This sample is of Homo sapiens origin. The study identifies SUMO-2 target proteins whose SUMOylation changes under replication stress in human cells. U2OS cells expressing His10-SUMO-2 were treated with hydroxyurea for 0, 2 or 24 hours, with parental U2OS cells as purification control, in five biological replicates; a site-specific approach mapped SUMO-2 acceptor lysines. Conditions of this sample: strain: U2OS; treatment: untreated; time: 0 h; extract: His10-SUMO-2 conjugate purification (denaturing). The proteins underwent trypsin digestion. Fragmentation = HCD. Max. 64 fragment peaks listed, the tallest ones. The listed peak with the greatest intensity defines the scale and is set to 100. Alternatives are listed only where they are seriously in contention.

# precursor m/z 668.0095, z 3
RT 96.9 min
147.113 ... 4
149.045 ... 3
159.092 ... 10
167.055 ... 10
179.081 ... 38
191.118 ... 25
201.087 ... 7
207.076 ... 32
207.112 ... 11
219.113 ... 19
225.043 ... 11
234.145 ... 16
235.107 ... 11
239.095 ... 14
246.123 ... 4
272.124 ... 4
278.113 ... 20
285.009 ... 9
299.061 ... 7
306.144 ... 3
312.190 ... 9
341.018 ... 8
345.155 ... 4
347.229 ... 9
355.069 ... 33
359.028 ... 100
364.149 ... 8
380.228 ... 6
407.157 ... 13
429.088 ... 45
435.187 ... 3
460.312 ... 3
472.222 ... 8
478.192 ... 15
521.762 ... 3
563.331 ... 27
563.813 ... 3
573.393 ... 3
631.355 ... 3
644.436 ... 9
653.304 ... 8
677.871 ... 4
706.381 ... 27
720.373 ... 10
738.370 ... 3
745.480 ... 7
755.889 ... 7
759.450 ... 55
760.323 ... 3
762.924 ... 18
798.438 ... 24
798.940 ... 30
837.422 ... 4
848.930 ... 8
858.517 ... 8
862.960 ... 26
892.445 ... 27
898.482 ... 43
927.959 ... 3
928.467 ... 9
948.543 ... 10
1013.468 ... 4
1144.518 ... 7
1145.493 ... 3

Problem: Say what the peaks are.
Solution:
* 147.113 = y1 +K
* 563.331 = y4 +PYR
* 759.450 = y6 +PV
* 380.228 = y6 2+
* 858.517 = y7 +V
* 563.813 = y9 2+ +HM
* 677.871 = y11 2+ +LD
* 706.381 = y12 2+ +G
* 762.924 = y13 2+ +L
* 798.438 = y14 2+ +A
* 862.960 = y15 2+ +E
* 898.482 = y16 2+ +A
* 207.076 = b1 +[Carbamyl]-Y
* 278.113 = b2 +A
* 407.157 = b3 +E
* 478.192 = b4 +A
* 1013.468 = b9
* 1144.518 = b10 +M
* 928.467 = b16 2+
* 179.081 = a1
* 201.087 = AE internal
* 272.124 = AEA internal
* 798.940 = y14 2+ M+1

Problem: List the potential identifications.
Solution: [Carbamyl]-YAEALGLDHMVPVPYRK (0.99)

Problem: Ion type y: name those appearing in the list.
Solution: y1, y4, y6, y7, y9, y11, y12, y13, y14, y15 and y16.

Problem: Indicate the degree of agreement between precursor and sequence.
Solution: The calculated m/z equals 668.0120; accordingly, the error equals -3.8 ppm.